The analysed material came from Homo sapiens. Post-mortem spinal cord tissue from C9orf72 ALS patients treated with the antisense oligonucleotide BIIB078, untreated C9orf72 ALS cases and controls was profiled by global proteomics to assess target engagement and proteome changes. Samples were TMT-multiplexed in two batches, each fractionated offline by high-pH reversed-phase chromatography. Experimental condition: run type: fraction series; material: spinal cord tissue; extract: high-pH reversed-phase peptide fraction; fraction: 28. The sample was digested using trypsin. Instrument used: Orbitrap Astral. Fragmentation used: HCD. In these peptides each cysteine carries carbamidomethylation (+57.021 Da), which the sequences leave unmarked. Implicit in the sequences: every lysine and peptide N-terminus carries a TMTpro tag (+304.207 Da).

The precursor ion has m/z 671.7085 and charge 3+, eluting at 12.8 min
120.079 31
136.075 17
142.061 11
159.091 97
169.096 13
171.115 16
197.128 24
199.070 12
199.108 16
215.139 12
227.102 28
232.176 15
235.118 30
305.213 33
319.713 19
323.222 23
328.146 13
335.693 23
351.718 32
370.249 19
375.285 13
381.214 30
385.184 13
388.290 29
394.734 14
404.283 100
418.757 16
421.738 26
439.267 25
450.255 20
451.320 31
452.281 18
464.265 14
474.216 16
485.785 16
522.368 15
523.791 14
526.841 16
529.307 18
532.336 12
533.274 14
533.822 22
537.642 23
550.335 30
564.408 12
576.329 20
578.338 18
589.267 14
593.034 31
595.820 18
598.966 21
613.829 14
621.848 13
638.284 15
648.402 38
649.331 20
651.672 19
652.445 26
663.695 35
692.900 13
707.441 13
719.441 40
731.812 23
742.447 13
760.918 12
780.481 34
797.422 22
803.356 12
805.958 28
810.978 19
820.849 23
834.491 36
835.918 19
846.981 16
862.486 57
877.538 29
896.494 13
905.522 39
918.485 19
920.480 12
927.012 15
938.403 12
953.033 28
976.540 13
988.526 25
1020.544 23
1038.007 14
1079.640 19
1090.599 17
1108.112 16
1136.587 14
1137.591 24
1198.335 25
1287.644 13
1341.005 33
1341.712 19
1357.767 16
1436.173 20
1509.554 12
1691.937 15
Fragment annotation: 451.320 (y1 +K), 564.408 (y2 +L), 780.481 (y4 +ES), 877.538 (y5 +P), 439.267 (y5²⁺), 404.283 (b1 +V), 648.402 (b3 +PF), 719.441 (b4 +A), 905.522 (b5 +W), 1136.587 (b7 +CA), 1090.599 (y7-H2O), 120.079 (imm F), 159.091 (imm W), 305.213 (tag ion)
Peptide candidates: {"VPFAWCAPESLK": 0.99}
Modifications: only the fixed ones; Chemical formula: C82[13C]14H147N17[15N]4O23S; Calculated monoisotopic mass: 2012.1050 Da; Precursor error: -0.7 ppm; Protein's organism: Homo sapiens; Measured neutral mass: 2012.104 Da